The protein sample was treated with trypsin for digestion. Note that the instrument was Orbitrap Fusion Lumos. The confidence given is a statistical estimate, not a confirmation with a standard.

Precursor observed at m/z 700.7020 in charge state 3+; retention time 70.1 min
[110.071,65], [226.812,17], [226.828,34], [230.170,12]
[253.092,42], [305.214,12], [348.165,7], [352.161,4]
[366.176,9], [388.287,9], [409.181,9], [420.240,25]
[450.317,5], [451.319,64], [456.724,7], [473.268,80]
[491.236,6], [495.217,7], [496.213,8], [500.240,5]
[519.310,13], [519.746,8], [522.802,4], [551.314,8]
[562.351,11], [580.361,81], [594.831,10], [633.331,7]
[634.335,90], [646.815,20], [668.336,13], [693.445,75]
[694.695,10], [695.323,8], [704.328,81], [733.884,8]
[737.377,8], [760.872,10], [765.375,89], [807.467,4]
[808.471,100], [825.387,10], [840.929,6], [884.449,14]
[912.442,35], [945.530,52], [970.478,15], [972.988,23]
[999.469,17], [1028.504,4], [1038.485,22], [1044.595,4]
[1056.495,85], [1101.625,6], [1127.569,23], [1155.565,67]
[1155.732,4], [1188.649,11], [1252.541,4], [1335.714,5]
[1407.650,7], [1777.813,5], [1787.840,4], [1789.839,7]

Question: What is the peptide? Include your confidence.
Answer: (+304.21)-DVDMFSGVHDIEK(+304.21) (prob. 0.99)

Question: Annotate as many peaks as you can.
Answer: {"imm. H": 110.071, "int HD": 253.092, "whole tag": 305.214, "int VHD": 352.161, "int HDI": 366.176, "int GVHD": 409.181, "b1": 420.240, "y1": 451.319, "y5++": 473.268, "int HDIE": 495.217, "b2": 519.310, "y6++": 522.802, "y7++": 551.314, "y2-H2O": 562.351, "y2": 580.361, "y8++": 594.831, "b3": 634.335, "b9++": 646.815, "y3": 693.445, "parent-H2O+++": 694.695, "b10-H2O++": 695.323, "b10++": 704.328, "y10++": 733.884, "a4": 737.377, "b11++": 760.872, "b4": 765.375, "y4": 808.471, "b12++": 825.387, "y12++": 840.929, "a5": 884.449, "b5": 912.442, "y5": 945.530, "b6": 999.469, "a7": 1028.504, "b7-H2O": 1038.485, "y6": 1044.595, "b7": 1056.495, "y7": 1101.625, "a8": 1127.569, "b8": 1155.565, "y8": 1188.649, "y9": 1335.714, "b10": 1407.650}